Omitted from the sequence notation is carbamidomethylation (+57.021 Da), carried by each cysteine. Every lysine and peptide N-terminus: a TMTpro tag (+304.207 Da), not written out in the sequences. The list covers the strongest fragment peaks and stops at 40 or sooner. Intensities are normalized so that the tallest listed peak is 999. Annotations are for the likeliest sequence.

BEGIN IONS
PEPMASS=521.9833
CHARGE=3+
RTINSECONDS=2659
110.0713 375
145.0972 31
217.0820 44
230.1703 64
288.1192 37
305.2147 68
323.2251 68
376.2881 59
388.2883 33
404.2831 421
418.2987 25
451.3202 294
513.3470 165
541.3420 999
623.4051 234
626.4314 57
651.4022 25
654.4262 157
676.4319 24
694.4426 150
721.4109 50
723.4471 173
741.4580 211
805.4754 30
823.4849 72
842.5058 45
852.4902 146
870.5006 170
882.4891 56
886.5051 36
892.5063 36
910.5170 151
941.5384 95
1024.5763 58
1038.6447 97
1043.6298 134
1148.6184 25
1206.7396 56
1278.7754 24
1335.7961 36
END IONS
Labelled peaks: 451.3202 -> y1, 623.4051 -> y3, 694.4426 -> y4, 823.4849 -> y5, 910.5170 -> y6, 404.2831 -> b1, 541.3420 -> b2, 654.4262 -> b3, 741.4580 -> b4, 870.5006 -> b5, 941.5384 -> b6, 676.4319 -> y4-18, 805.4754 -> y5-18, 892.5063 -> y6-18, 723.4471 -> b4-18, 852.4902 -> b5-18, 1024.5763 -> b7-18, 376.2881 -> a1, 513.3470 -> a2, 626.4314 -> a3, 842.5058 -> a5, 217.0820 -> SE internal, 288.1192 -> SEA internal, 110.0713 -> immonium H, 305.2147 -> tag ion
Ranked matches:
1) VHISEATAK - very high
Elemental formula: C57[13C]14H120N14[15N]4O20
Monoisotopic mass: 1562.9277 Da
Explained intensity: 85%
Cleavages seen: 7 of 8
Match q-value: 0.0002
Neutral mass: 1562.928 Da
Order not shown by the fragments: T7-A8

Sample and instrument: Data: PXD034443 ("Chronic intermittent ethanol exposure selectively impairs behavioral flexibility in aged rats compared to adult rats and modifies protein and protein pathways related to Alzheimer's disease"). Organism of origin: Rattus norvegicus. Conditions of this sample: material: hippocampus; time: young adult (8 weeks old at start); tmt mix: ethanol gavage and water gavage rats; fraction: 5. The sample was digested using trypsin. Measurements were performed with Q Exactive HF as the instrument.